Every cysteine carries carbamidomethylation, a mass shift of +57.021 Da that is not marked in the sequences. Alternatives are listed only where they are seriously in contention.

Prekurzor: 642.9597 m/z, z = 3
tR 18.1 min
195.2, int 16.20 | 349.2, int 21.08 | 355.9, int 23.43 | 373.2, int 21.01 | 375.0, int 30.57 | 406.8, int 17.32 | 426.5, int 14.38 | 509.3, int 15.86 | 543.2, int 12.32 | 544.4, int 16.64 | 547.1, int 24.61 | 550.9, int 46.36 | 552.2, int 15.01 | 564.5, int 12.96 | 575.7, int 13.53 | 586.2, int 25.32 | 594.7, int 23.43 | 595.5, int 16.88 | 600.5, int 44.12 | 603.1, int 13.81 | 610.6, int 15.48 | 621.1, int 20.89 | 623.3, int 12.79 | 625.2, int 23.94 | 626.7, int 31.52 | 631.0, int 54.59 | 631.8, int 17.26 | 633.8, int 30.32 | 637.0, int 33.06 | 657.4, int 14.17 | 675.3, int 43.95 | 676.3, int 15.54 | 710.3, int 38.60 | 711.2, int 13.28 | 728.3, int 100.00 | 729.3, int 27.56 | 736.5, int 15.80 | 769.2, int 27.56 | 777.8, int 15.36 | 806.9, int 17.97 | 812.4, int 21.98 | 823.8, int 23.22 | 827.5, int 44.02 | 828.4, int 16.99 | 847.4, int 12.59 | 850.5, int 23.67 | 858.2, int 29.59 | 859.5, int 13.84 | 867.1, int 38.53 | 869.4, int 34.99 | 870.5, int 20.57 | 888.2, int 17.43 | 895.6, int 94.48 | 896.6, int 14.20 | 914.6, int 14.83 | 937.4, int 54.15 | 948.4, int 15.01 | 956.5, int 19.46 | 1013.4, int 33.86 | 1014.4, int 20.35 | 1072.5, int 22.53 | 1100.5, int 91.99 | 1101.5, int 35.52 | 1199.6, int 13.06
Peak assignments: 373.2 is y3 +YGK[Label:13C(6)]; 675.3 is y6 +SNT; 812.4 is y7 +H; 406.8 is y7^2; 869.4 is y8 +G; 956.5 is y9 +S; 1013.4 is y10 +G; 1100.5 is y11 +S; 550.9 is y11^2; 1199.6 is y12 +V; 600.5 is y12^2; 736.5 is y16^2; 867.1 is y19^2 +SSS; 895.6 is y20^2 +G; 195.2 is b2 +HG; 728.3 is b9; 626.7 is b15^2; 777.8 is b18^2 +SNT; 859.5 is b19^2 +Y; 888.2 is b20^2 +G; 552.2 is b7-H2O; 850.5 is b19-H2O^2; 657.4 is b8 or y6-H2O; 637.0 is p-H2O^3; 676.3 is y6+i; 729.3 is b9+i; 870.5 is y8+i; 1014.4 is y10+i; 1101.5 is y11+i
Candidate: HGSSSGGSAVSGSGHSNTYGK[Label:13C(6)]
Confidence: 0.99
Alternative assignments: none close
Modified residues: a heavy SILAC label on K21
Formula: C70[13C]6H117N27O32
From protein: Hornerin (Hrnr, Q8VHD8)
Taxon: Mus musculus
Precursor neutral mass: 1925.857 Da
Stretches of unproven order: G6-A9, S16-T18

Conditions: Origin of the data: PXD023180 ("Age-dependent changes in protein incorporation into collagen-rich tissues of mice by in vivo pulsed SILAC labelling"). Organism of origin: Mus musculus. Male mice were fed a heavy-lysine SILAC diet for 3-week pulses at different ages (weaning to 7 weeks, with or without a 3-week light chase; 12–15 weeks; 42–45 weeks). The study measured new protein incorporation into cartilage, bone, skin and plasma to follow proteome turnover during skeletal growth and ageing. Sample details: treatment: pulsed SILAC heavy lysine diet. Enzymatic digestion was performed using trypsin. The technique used to fragment the peptides was CID. The fragment scans are low resolution (about ±0.5 m/z).